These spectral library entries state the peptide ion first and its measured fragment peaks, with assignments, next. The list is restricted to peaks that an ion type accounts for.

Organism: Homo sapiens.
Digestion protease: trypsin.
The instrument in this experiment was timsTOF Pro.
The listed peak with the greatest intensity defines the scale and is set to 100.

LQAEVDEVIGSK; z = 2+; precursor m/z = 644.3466
-----
242.152=6% = b2
291.165=4% = y3
300.155=4% = int AEV
313.190=3% = b3
404.253=9% = y4
442.228=6% = b4
503.319=7% = y5
614.339=13% = y6-18
632.366=8% = y6
747.387=31% = y7
846.452=23% = y8
975.496=29% = y9
1029.517=5% = y10-17
1046.534=100% = y10
1156.582=25% = y11-18
1157.568=15% = y11-17
1287.677=13% = precursor
-----
Assignment confidence: high, 99%

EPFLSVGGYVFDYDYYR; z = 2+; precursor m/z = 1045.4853
-----
469.247=46% = b4-18
487.260=36% = b4
556.278=79% = b5-18
616.270=30% = y4
655.350=57% = b6-18
673.358=62% = b6
769.387=42% = b8-18
779.341=44% = y5
894.362=53% = y6
932.458=32% = b9-18
1041.431=66% = y7
1140.500=56% = y8
1360.585=37% = y10
1417.604=100% = y11
1516.673=44% = y12
1603.714=36% = y13
-----
Assignment confidence: high, 99%

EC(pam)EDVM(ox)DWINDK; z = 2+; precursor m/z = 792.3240
-----
286.088=16% = b2-18
304.099=22% = b2
359.156=13% = y3-17
376.185=81% = y3
415.128=15% = b3-18
489.270=60% = y4
530.156=88% = b4-18
548.169=16% = b4
629.222=36% = b5-18
647.237=16% = b5
675.347=26% = y5
776.257=17% = b6-18
790.371=93% = y6
873.406=11% = y7-64
891.283=17% = b7-18
937.409=100% = y7
1036.473=38% = y8
1077.358=11% = b8-18
1151.504=68% = y9
1280.541=61% = y10
1436.574=11% = y11-18
-----
Assignment confidence: high, 99%